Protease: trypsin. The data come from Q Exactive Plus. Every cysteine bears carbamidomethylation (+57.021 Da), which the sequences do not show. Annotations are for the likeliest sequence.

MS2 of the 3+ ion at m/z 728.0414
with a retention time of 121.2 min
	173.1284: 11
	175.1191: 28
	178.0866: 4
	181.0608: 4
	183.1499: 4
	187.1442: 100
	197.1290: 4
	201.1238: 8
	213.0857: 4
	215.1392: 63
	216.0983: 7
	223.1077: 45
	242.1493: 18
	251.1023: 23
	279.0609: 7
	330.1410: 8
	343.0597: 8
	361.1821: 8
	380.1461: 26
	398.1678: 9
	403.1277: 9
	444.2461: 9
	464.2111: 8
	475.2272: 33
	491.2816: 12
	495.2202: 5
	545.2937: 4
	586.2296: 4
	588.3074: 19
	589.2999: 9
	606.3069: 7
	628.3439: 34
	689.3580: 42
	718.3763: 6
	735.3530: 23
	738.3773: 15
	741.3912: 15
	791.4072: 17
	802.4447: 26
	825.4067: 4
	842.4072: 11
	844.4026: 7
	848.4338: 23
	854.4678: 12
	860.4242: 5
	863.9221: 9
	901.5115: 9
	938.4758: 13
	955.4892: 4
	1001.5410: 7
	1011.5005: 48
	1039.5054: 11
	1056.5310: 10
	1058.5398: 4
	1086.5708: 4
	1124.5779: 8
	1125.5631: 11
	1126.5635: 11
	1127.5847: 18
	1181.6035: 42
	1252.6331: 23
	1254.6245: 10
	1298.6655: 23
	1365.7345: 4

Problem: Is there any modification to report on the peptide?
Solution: Nope.

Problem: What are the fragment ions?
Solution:
491.2816: y4
606.3069: y5
735.3530: y6
848.4338: y7
1011.5005: y8
1124.5779: y9
1181.6035: y10
1252.6331: y11
1365.7345: y12
863.9221: y16(2+)
215.1392: b2
1058.5398: b11
588.3074: y5-18
197.1290: b2-18
187.1442: a2
242.1493: int. LAG
330.1410: int. QGSG

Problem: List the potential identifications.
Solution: TLLQGSGCLAGIYLEDSKEK (confidence 99%)

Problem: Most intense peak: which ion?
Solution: m/z 187.1442: a2, the first 2 residues (TL), charge 1+, minus CO.

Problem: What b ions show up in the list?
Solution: b2 and b11.